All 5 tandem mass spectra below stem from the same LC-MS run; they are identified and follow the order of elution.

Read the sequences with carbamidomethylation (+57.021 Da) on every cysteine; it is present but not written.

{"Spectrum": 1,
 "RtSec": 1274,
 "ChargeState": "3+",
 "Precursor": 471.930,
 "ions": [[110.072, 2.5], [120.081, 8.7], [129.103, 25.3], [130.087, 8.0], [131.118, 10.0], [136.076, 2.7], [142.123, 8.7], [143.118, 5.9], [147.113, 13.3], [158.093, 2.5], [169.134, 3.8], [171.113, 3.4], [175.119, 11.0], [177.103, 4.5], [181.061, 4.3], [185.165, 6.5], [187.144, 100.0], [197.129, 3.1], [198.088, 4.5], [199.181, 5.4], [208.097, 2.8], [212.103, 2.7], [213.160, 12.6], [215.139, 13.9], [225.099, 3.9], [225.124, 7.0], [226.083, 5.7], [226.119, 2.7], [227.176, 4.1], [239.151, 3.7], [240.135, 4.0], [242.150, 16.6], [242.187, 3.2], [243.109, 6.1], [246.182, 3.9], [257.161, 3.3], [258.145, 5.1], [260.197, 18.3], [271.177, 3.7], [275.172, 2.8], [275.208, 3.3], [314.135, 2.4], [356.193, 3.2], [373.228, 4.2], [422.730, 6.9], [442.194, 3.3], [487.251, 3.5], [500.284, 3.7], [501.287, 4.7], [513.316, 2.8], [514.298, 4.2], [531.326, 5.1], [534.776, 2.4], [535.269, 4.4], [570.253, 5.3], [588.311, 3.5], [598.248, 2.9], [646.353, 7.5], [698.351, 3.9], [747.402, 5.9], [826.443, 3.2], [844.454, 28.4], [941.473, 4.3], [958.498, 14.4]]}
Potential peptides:
1) TIIQNPTDQQKK, probability 99%
Chemical formula: C60H104N18O21
Explained intensity: 63%
Bond coverage: 8 of 11
Source protein: Proliferation-associated protein 2G4 (Pa2g4, P50580)
Residues the ladder does not order: T1-I2, I3-Q4
Ions assigned: 129.103: y1-18, 130.087: y1-17, 147.113: y1, 187.144: a2, 197.129: b2-18, 199.181: int. II-28, 212.103: int. NP, 215.139: b2, 227.176: int. II, 242.150: int. IQ, 243.109: int. QN, 257.161: int. QK, 275.208: y2, 314.135: int. PTD, 356.193: int. IQN, 422.730: y7^2+, 442.194: int. PTDQ, 513.316: y4-18, 514.298: y4-17, 531.326: y4, 534.776: y9-18^2+, 535.269: y9-17^2+, 570.253: int. PTDQQ, 646.353: y5, 698.351: int. PTDQQK, 747.402: y6, 826.443: y7-18, 844.454: y7, 941.473: y8-17, 958.498: y8

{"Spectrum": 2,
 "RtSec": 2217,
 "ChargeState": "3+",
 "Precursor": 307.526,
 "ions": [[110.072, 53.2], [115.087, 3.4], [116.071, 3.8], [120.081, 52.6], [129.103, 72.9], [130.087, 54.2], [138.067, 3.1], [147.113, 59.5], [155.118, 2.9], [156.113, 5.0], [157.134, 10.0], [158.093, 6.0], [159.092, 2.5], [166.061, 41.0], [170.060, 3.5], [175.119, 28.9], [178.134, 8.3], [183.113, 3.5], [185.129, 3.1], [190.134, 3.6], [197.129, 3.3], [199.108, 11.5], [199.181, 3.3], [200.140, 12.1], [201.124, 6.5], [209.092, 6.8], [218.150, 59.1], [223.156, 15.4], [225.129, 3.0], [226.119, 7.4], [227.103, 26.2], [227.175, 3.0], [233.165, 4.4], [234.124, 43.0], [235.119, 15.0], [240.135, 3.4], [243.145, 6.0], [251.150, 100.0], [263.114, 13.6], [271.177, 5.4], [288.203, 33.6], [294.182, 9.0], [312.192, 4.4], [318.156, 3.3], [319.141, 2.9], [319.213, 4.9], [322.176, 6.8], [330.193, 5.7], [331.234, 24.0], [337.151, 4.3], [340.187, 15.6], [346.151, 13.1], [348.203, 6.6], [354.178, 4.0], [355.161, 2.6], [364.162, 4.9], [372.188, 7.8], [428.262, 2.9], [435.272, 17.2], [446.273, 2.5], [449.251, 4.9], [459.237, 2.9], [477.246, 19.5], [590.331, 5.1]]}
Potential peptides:
1) IHPELLAK, probability 99%
Chemical formula: C43H73N11O11
Explained intensity: 63%
Bond coverage: 6 of 7
Residues the ladder does not order: I1-H2
Ions assigned: 110.072: imm(H), 129.103: y1-18, 130.087: y1-17, 147.113: y1, 157.134: int. LA-28, 185.129: int. LA, 199.108: int. PE-28, 199.181: int. LL-28, 200.140: y2-18, 201.124: y2-17, 209.092: int. PE-18, 218.150: y2, 223.156: a2, 227.103: int. PE, 227.175: int. LL, 235.119: int. HP, 251.150: b2, 322.176: int. PEL-18, 330.193: b3-18, 331.234: y3, 340.187: int. PEL, 346.151: int. HPE-18, 348.203: b3, 364.162: int. HPE, 449.251: a4, 459.237: b4-18, 477.246: b4, 590.331: b5

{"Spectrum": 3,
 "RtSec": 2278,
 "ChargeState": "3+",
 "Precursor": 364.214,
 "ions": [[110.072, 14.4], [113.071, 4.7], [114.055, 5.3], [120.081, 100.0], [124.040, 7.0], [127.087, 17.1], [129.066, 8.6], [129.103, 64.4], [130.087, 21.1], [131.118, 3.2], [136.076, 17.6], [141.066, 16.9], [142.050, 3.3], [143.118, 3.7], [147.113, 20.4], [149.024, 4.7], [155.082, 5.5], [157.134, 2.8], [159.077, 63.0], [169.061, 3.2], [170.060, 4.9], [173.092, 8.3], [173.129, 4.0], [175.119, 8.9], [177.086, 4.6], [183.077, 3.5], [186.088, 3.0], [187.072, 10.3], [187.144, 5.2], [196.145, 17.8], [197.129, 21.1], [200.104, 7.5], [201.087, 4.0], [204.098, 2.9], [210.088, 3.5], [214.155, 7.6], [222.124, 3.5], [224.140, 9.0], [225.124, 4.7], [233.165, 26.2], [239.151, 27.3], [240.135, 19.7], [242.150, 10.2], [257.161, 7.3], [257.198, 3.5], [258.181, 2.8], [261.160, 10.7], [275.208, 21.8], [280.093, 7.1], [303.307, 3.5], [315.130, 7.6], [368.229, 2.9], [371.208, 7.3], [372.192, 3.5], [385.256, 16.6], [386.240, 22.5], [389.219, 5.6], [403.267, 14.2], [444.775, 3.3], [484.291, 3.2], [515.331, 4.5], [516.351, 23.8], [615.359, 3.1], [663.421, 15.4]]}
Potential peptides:
1) DAQLFIQKK, probability 99%
Chemical formula: C50H83N13O14
Explained intensity: 61%
Bond coverage: 7 of 8
Residues the ladder does not order: D1-A2
Ions assigned: 120.081: imm(F), 129.103: y1-18, 130.087: y1-17, 147.113: y1, 159.077: a2, 169.061: b2-18, 187.072: b2, 200.104: int. AQ, 214.155: int. QL-28, 233.165: int. LF-28, 242.150: int. QL, 257.161: int. QK, 257.198: y2-18, 258.181: y2-17, 261.160: int. LF, 275.208: y2, 315.130: b3, 385.256: y3-18, 386.240: y3-17, 389.219: int. QLF, 403.267: y3, 516.351: y4, 663.421: y5

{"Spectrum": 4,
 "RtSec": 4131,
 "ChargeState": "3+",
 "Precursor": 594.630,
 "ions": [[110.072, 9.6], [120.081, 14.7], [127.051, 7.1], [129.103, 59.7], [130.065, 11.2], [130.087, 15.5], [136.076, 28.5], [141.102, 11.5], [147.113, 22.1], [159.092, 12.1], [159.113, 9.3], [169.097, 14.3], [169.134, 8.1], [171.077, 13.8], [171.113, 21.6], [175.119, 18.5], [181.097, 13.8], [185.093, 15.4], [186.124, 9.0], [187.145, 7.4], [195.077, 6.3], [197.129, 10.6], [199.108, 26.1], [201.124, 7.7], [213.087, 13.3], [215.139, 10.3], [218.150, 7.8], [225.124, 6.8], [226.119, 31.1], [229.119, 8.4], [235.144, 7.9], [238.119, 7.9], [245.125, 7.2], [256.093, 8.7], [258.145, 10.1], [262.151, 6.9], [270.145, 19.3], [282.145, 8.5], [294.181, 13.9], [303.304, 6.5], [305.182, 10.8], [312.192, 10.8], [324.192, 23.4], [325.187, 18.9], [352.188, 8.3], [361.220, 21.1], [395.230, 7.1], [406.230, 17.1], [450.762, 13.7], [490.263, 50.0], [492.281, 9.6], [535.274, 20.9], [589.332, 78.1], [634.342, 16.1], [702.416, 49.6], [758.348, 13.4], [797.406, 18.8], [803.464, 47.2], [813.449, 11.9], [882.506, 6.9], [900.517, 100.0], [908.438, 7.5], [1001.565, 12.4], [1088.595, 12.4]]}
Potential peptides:
1) GKAEEWGVQYVETSAK, probability 99%
Chemical formula: C79H120N20O27
Explained intensity: 26%
Bond coverage: 9 of 15
Source protein: Ras-related protein Ral-B (Ralb, Q9JIW9)
Residues the ladder does not order: G1-K2, A3-G7, V8-Q9
Ions assigned: 129.103: y1-18, 130.087: y1-17, 136.076: imm(Y), 147.113: y1, 159.092: imm(W), 169.097: b2-17, 185.093: b4-17^2+, 186.124: b2, 201.124: y2-17, 218.150: y2, 305.182: y3, 406.230: y4, 535.274: y5, 634.342: y6, 758.348: b7, 797.406: y7, 908.438: y8-17

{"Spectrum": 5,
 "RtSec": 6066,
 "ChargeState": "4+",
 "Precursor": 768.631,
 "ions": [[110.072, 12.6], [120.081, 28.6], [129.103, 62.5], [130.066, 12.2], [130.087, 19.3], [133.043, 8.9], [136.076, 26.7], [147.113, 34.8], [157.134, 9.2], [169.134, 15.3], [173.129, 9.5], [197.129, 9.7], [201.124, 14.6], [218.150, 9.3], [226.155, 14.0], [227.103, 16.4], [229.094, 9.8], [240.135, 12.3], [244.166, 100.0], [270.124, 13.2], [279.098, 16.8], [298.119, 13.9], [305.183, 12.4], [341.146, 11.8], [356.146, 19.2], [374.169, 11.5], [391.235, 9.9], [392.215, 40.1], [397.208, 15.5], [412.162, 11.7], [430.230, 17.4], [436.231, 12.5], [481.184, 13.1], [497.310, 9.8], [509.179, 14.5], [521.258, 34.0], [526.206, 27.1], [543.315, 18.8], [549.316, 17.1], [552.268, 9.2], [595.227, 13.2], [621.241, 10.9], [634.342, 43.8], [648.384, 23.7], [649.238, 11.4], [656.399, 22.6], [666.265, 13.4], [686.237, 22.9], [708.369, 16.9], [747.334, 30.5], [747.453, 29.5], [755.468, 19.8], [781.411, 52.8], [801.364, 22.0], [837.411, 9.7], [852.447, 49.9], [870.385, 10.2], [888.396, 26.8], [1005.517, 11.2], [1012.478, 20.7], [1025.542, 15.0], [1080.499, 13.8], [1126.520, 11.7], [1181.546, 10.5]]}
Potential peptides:
1) KLEEDADSPSCFEEKPEEPVVLALDPK, probability 90%
Chemical formula: C134H211N31O49S
Explained intensity: 34%
Bond coverage: 7 of 26
Source protein: Activity-dependent neuroprotector homeobox protein (Adnp, Q9Z103)
Residues the ladder does not order: K1-D7, P9-V20, A23-D25
Ions assigned: 120.081: imm(F), 129.103: y1-18, 130.087: y1-17, 133.043: imm(C(cam)), 147.113: y1, 226.155: y2-18, 244.166: y2, 356.146: int. PEE, 397.208: int. ALDP, 543.315: y5, 552.268: int. PEEPV, 656.399: y6, 755.468: y7, 801.364: b7, 870.385: b8-18, 888.396: b8
Probable co-eluting peptide: GAHGIIVVYDVTDQESFNNVK [z=3] - 436.231: b5, 549.316: b6, 648.384: b7, 708.369: y6, 747.453: b8, 837.411: y7, 1025.542: b10, 1080.499: y9, 1181.546: y10

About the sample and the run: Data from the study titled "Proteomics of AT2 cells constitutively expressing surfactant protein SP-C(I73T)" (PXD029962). The specimen is from Mus musculus. Proteomic comparison of isolated lung alveolar type 2 cells from postnatal day 21 mice. Mice carry the surfactant protein C I73T knock-in mutation, with or without AT2-specific Emc3 deletion, and are compared with controls. The aim is to see how Emc3 loss changes the proteome altered by the mutation. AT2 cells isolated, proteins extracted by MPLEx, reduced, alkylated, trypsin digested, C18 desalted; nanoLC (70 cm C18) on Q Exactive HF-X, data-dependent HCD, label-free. Sample conditions: strain: C57BL/6J; material: isolated lung alveolar type 2 cells; genotype: Sftpc I73T knock-in (I73T/CreERT). Enzyme used for proteolysis: trypsin. Fragmentation by HCD.